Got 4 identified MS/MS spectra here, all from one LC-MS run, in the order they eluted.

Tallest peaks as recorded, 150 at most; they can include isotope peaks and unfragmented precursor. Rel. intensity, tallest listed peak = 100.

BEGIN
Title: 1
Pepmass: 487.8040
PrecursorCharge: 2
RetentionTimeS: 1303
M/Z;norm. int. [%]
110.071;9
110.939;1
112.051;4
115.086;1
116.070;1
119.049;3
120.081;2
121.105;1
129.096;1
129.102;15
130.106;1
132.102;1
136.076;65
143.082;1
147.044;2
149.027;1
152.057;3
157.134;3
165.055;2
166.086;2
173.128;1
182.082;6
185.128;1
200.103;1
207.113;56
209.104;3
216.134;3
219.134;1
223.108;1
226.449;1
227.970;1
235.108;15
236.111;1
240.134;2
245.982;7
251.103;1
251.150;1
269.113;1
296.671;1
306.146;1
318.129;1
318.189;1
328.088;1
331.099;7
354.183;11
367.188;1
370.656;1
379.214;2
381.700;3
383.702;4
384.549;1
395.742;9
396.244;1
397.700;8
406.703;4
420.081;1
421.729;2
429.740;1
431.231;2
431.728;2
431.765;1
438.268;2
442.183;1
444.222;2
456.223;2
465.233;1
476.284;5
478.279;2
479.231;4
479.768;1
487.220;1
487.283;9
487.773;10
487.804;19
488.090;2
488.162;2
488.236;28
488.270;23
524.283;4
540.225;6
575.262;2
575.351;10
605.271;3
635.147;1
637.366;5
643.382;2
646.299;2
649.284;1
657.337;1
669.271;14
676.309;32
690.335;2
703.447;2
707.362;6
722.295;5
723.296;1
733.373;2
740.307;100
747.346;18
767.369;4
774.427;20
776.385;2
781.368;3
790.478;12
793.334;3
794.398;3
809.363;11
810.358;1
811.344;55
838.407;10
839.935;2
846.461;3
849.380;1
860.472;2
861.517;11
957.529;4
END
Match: IASKVTRTV
Est. probability: 90%
Share of listed intensity explained: 10% | Backbone bonds with an ion: 6 of 8 | Source protein: PAX-interacting protein 1 (PAXIP1, Q6ZW49) | Residues: 904-912 | Neutral mass: 973.593 Da
Peaks accounted for: y2 219.13, y4 476.28, y5 575.35, y6 703.45, y7 790.48, y7 2+ 395.74, y8 861.52, b2 185.13, a2 157.13, p 2+ 487.80, y7 2+ M+1 396.24

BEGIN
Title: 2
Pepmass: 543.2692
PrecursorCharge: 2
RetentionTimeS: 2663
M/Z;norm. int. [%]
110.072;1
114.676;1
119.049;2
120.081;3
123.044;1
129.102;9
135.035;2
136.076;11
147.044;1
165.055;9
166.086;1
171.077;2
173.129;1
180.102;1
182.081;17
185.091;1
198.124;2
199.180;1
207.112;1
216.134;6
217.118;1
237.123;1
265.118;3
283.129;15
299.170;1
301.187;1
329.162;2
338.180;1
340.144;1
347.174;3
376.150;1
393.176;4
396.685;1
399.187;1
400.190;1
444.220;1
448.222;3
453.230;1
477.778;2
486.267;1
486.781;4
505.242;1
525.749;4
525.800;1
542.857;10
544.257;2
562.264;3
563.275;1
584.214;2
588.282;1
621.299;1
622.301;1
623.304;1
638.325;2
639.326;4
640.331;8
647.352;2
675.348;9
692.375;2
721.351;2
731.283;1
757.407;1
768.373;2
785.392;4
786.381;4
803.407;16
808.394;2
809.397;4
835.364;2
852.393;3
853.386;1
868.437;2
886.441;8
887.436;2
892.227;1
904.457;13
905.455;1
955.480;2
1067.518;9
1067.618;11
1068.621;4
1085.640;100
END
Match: SKMTGGLQTY
Est. probability: 99%
Share of listed intensity explained: 36% | Backbone bonds with an ion: 8 of 9 | Source protein: Calcium-activated chloride channel regulator 1 (CLCA1, A8K7I4) | Residues: 449-458 | Neutral mass: 1084.524 Da
Peaks accounted for: y1 182.08, y2 283.13, b2 216.13, b3 347.17, b4 448.22, b5 505.24, b6 562.26, b7 675.35, b7 2+ 338.18, b8 803.41, b9 904.46, y2-H2O 265.12, y3-H2O 393.18, y7-H2O 721.35, y8-H2O 852.39, b2-H2O 198.12, b3-H2O 329.16, b8-H2O 785.39, b8-NH3 786.38, b9-H2O 886.44, b9-NH3 2+ 444.22, a7 647.35, int. GLQ 299.17, immonium Y 136.08, b9 M+1 905.46

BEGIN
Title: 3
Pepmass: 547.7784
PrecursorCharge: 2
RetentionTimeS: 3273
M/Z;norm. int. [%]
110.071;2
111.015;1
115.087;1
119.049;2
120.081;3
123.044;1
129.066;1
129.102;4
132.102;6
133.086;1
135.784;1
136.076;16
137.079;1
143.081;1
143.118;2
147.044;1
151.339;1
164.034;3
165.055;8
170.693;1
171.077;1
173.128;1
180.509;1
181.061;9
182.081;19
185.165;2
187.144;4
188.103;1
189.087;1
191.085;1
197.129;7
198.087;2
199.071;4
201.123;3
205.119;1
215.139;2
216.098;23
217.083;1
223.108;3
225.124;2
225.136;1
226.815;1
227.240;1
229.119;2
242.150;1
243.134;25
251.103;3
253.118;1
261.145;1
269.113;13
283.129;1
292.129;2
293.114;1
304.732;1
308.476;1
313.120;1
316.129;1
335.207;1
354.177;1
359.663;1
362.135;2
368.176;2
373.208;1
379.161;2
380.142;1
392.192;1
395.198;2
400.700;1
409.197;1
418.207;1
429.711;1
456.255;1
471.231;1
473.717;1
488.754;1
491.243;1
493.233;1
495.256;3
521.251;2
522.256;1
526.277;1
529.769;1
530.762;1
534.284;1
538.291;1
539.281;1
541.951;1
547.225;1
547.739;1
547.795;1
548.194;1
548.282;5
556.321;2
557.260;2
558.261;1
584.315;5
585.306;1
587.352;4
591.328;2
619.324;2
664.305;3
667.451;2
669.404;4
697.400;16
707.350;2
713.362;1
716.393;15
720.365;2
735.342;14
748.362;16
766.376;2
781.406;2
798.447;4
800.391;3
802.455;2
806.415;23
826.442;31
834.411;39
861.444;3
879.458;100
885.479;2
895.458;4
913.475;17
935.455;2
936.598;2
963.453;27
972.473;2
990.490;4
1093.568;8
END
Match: SQYERAVEL
Est. probability: 99%
Share of listed intensity explained: 55% | Backbone bonds with an ion: 7 of 8 | Source protein: Intraflagellar transport protein 140 homolog (IFT140, Q96RY7) | Residues: 1137-1145 | Neutral mass: 1093.542 Da
Peaks accounted for: y1 132.10, y2 261.15, y5 587.35, y6 716.39, y7 879.46, b2 216.10, b3 379.16, b5 664.31, b6 735.34, b6 2+ 368.18, b7 834.41, b8 963.45, y2-H2O 243.13, y7-H2O 861.44, y8-NH3 990.49, y8-H2O 2+ 495.26, b2-H2O 198.09, b2-NH3 199.07, b3-NH3 362.14, b6-NH3 2+ 359.66, b7-NH3 2+ 409.20, b8-NH3 2+ 473.72, a2 188.10, a6 707.35, a7 806.42, a8 935.46, int. VE-CO 201.12, int. VE 229.12, int. QY 292.13, int. YE 293.11, int. ERAV 456.26, immonium Y 136.08, immonium Y M+1 137.08

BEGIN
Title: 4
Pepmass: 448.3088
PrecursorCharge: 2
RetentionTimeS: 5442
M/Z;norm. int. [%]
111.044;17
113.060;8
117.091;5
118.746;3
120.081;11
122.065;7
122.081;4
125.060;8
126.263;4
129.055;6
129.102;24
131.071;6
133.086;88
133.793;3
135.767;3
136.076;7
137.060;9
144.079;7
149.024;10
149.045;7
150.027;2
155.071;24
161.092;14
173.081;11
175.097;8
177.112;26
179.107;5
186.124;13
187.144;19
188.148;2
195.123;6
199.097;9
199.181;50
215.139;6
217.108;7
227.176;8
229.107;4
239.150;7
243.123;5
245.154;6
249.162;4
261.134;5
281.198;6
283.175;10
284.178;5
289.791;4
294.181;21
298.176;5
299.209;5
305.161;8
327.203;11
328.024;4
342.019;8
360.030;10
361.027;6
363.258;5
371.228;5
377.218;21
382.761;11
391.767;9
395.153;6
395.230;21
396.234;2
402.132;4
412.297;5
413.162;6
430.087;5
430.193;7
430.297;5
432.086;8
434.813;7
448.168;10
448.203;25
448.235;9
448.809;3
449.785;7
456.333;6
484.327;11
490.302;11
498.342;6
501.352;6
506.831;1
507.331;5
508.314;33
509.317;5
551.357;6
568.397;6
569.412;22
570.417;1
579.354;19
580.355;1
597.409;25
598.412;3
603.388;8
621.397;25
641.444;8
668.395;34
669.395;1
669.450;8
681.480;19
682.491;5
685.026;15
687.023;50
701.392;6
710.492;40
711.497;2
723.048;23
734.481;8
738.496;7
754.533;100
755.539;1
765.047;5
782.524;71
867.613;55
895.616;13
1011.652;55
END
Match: KGLLLRPV
Est. probability: 90%
Share of listed intensity explained: 10% | Backbone bonds with an ion: 4 of 7 | Source protein: Partitioning defective 6 homolog alpha (PARD6A, Q9NPB6) | Residues: 115-122 | Neutral mass: 894.603 Da
Peaks accounted for: y2 215.14, y4 484.33, y5 597.41, y6 710.49, b2 186.12, b3 299.21, b4 412.30, b6 681.48, b3-H2O 281.20, p 895.62, y5 M+1 598.41, y6 M+1 711.50

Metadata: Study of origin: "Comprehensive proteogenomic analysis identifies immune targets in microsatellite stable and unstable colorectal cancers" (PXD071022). Organism of origin: Homo sapiens. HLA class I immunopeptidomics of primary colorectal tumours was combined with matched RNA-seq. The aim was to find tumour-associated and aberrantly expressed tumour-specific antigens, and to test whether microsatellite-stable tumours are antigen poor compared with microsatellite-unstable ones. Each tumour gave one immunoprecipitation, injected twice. Sample details: material: primary tumor tissue (colon); clinical group: colorectal adenocarcinoma; extract: HLA class I peptides (W6/32 immunoprecipitation). A protease was not used on the sample before the peptides were measured. The instrument was Orbitrap Ascend.